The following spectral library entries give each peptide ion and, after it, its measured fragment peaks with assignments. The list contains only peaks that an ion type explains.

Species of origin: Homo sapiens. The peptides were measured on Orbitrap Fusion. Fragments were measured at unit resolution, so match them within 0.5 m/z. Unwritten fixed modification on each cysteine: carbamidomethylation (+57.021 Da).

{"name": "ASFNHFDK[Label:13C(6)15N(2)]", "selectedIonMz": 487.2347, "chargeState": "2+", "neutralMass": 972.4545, "data": [[110.1, 33, "immonium H"], [120.1, 100, "immonium F"], [131.1, 39, "a2"], [137.1, 52, "y1-H2O"], [155.1, 41, "y1"], [159.1, 21, "b2"], [252.1, 31, "y2-H2O"], [270.2, 22, "y2"], [408.3, 16, "y6++"], [417.3, 29, "y3"], [451.8, 34, "y7++"], [478.7, 90, "prec-H2O++"], [540.3, 18, "b5-NH3"], [554.3, 28, "y4"], [668.3, 30, "y5"], [815.4, 16, "y6"], [819.3, 14, "b7"], [902.5, 15, "y7"]]}
Estimated confidence: 0.99

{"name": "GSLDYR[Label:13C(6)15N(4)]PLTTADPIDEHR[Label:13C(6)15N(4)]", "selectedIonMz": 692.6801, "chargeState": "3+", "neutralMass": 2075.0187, "data": [[185.1, 27, "y1"], [240.1, 9, "b3-H2O"], [322.2, 29, "y2"], [388.8, 46, "y6++ or y10+++"], [446.3, 6, "y7++"], [451.2, 30, "y3"], [566.2, 43, "y4"], [567.3, 13, "y4 13C"], [679.3, 27, "y5"], [680.4, 9, "y5 13C"], [702.3, 12, "b6"], [703.3, 6, "b6 13C"], [758.4, 11, "y6-H2O"], [776.4, 100, "y6"], [777.4, 45, "y6 13C"], [852.6, 22, "y14++"], [884.4, 7, "a8"], [891.4, 12, "y7"], [910.1, 19, "y15++"], [962.4, 6, "y8"], [966.7, 10, "y16++"], [995.5, 8, "b9-H2O"], [1013.5, 7, "b9"], [1114.6, 7, "b10"], [1185.5, 8, "b11"], [1300.6, 31, "b12"], [1301.6, 21, "b12 13C"]]}
Estimated confidence: 0.99

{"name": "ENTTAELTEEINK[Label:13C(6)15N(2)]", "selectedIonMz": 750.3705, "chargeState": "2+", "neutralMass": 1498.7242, "data": [[137.1, 42, "y1-H2O"], [155.1, 25, "y1"], [216.1, 24, "a2"], [226.1, 77, "b2-H2O"], [244.1, 50, "b2"], [252.1, 25, "y2-NH3"], [269.2, 96, "y2"], [327.2, 45, "b3-H2O"], [382.2, 63, "y3"], [428.2, 34, "b4-H2O or y7++"], [499.2, 26, "b5-H2O"], [511.4, 48, "y4"], [640.4, 38, "y5"], [723.4, 22, "y6-H2O"], [854.5, 79, "y7"], [855.4, 42, "y7 13C"], [983.5, 99, "y8"], [984.5, 41, "y8 13C"], [1054.6, 100, "y9"], [1055.6, 69, "y9 13C"], [1155.6, 54, "y10"], [1156.6, 35, "y10 13C"], [1256.6, 37, "y11"]]}
Estimated confidence: 0.99

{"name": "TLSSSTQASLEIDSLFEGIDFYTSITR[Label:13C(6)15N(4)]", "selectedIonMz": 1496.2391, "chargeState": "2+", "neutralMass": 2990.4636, "data": [[185.2, 19, "y1"], [187.1, 14, "a2"], [215.1, 14, "b2"], [286.1, 31, "y2"], [371.2, 13, "b4-H2O"], [399.1, 12, "y3"], [458.1, 13, "b5-H2O"], [486.2, 42, "y4"], [577.4, 13, "b6"], [587.3, 30, "y5"], [687.3, 13, "b7-H2O"], [705.2, 17, "b7"], [750.3, 40, "y6"], [758.3, 25, "b8-H2O"], [776.4, 22, "b8"], [845.3, 19, "b9-H2O"], [897.4, 78, "y7"], [898.4, 31, "y7 13C"], [958.4, 24, "b10-H2O"], [1012.5, 94, "y8"], [1013.5, 34, "y8 13C"], [1087.4, 14, "b11-H2O"], [1105.6, 19, "b11"], [1125.6, 20, "y9"], [1182.5, 100, "y10"], [1183.5, 69, "y10 13C"], [1311.6, 61, "y11"], [1312.5, 41, "y11 13C"], [1458.6, 95, "y12"], [1459.6, 69, "y12 13C"], [1571.7, 19, "y13"], [1572.7, 17, "y13 13C"], [1658.8, 48, "y14"], [1659.7, 51, "y14 13C"], [1773.7, 40, "y15"], [1774.7, 46, "y15 13C"], [1886.8, 33, "y16"], [1887.7, 33, "y16 13C"]]}
Estimated confidence: 0.99

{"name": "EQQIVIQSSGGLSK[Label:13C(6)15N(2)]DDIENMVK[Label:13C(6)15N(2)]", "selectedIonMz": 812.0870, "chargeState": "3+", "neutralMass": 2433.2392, "data": [[240.1, 69, "b2-H2O"], [254.1, 17, "y2"], [258.1, 27, "b2"], [368.2, 100, "b3-H2O or y3-NH3"], [386.1, 22, "b3"], [481.3, 29, "y4-H2O or b4-H2O"], [499.3, 19, "y4 or b4"], [580.3, 9, "b5-H2O"], [598.4, 10, "b5"], [628.3, 10, "y5"], [711.7, 10, "y13++"], [741.4, 11, "y6"], [755.0, 18, "y14++"], [798.6, 37, "y15++"], [856.4, 14, "y7"], [862.6, 31, "y16++"], [919.1, 53, "y17++"], [968.7, 49, "y18++ or b18++"], [971.4, 15, "y8"], [972.4, 8, "y8 13C"], [1025.1, 19, "y19++"], [1107.5, 13, "y9"], [1194.6, 24, "y10"], [1195.6, 18, "y10 13C"], [1364.6, 8, "y12"], [1421.7, 18, "y13"], [1422.7, 10, "y13 13C"], [1508.6, 11, "y14"], [1509.7, 8, "y14 13C"], [1595.7, 21, "y15"], [1596.7, 15, "y15 13C"]]}
Estimated confidence: 0.99

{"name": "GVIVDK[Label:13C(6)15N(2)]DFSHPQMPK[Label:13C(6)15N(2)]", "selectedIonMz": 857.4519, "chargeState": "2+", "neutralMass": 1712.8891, "data": [[155.1, 24, "y1"], [157.1, 39, "b2"], [234.2, 31, "y2-H2O"], [252.2, 92, "y2"], [270.1, 78, "b3"], [369.2, 20, "b4"], [383.2, 40, "y3"], [608.3, 100, "y5"], [609.3, 33, "y5 13C"], [666.6, 36, "b12++"], [673.4, 17, "y11++"], [735.4, 18, "b7"], [832.4, 19, "y7"], [848.5, 25, "prec-H2O++"], [951.5, 15, "b9-H2O"], [961.5, 15, "y8-H2O"], [962.4, 19, "y8-NH3"], [979.4, 39, "y8"], [980.5, 22, "y8 13C"], [1094.5, 57, "y9"], [1095.5, 33, "y9 13C"], [1106.5, 29, "b10"], [1230.6, 25, "y10"], [1231.6, 19, "y10 13C"], [1345.6, 41, "y11"], [1346.6, 39, "y11 13C"], [1444.7, 30, "y12 or b13-H2O"]]}
Estimated confidence: 0.99